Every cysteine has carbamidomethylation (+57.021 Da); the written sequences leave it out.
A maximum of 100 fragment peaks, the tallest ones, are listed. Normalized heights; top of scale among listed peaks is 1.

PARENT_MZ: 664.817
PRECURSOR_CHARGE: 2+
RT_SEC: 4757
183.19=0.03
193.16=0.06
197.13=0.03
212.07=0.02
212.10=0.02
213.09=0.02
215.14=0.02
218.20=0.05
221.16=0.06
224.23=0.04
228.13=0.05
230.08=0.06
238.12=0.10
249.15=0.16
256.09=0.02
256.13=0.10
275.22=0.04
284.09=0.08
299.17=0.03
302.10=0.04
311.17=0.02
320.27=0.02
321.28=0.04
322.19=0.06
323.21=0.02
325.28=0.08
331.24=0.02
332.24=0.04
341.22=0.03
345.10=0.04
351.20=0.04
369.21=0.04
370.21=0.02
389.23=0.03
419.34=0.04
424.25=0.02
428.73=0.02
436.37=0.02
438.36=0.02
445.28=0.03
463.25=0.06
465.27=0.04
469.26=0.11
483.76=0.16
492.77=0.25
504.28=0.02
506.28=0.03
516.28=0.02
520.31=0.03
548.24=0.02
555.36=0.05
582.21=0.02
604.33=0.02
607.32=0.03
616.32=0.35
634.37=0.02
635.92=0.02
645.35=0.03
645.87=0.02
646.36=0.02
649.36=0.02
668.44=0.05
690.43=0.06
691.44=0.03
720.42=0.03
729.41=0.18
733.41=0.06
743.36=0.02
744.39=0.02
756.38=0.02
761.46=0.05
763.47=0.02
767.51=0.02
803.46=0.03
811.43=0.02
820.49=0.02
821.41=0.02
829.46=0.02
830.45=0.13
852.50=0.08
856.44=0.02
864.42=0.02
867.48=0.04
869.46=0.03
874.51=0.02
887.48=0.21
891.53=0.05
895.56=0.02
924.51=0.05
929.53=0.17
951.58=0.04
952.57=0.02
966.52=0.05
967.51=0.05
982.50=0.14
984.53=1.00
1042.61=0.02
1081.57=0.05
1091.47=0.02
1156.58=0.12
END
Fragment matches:
- y2+ +FR, 322.19
- y3+ +F, 469.26
- y4+ +F, 616.32
- y5+ +I, 729.41
- y6+ +T, 830.45
- y7+ +G, 887.48
- y8+ +P, 984.53
- y8++, 492.77
- y10+ +GD, 1156.58
- b2+ +(+43.01)-EG, 230.08
- b3+ +D, 345.10
- y7-H2O+, 869.46
- y8-H2O+, 966.52
- y8-H2O++, 483.76
- b2-H2O+, 212.07
- b6-H2O+, 582.21
- int TI-H2O, 197.13
- int DP, 213.09
- int TI, 215.14
- int PGT-H2O, 238.12
- int PGT, 256.13
- int PGTI, 369.21
- int PGTIF, 516.28
- y8-H2O+ isotope, 967.51
Call: (+43.01)-EGDPGTIFFFR
Confidence: 99%
Molecular formula: C62H85N15O18 | Protein: Required for meiotic nuclear division protein 1 homolog (RMND1, Q9NWS8) | Protein positions: 220-230 | Organism: Homo sapiens

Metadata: In terms of species, the sample is from Homo sapiens. Sample details: strain: BT-474; material: cultured breast cancer cells; extract: full proteome, hydrophilic strong anion exchange fractionation; fraction: 16. Peptides were produced with trypsin as the protease. Ion dissociation was performed by HCD.